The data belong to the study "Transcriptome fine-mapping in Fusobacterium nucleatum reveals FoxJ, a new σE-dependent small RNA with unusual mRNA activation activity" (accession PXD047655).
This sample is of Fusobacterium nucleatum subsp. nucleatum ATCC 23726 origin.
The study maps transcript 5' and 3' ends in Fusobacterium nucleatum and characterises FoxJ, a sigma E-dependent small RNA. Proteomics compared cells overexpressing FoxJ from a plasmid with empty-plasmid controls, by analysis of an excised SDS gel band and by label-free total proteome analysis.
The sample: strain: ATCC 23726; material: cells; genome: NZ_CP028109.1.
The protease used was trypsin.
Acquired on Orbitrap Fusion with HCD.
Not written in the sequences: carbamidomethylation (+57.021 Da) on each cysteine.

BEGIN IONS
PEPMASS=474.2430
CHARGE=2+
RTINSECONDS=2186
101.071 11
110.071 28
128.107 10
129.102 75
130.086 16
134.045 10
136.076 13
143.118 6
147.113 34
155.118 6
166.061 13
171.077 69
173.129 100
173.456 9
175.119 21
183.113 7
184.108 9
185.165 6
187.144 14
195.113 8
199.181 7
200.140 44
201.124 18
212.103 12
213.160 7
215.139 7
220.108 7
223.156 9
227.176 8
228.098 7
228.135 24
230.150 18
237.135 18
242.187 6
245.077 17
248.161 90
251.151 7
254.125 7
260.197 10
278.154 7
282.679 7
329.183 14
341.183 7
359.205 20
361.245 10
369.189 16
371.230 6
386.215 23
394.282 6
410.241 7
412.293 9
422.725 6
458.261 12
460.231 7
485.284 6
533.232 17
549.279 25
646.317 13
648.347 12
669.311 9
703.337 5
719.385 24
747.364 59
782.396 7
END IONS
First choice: TVTINRED, 99%
Modified residues: none; Calculated monoisotopic mass: 946.4720 Da; Intensity explained: 23%; Taxon: Fusobacterium nucleatum; Precursor neutral mass: 946.471 Da
Peaks accounted for:
173.129	a2+
747.364	y6+
201.124	b2+
245.077	y2-H2O+
533.232	y4+
329.183	int TIN
646.317	y5+
134.045	y1+
183.113	b2-H2O+
485.284	int TINR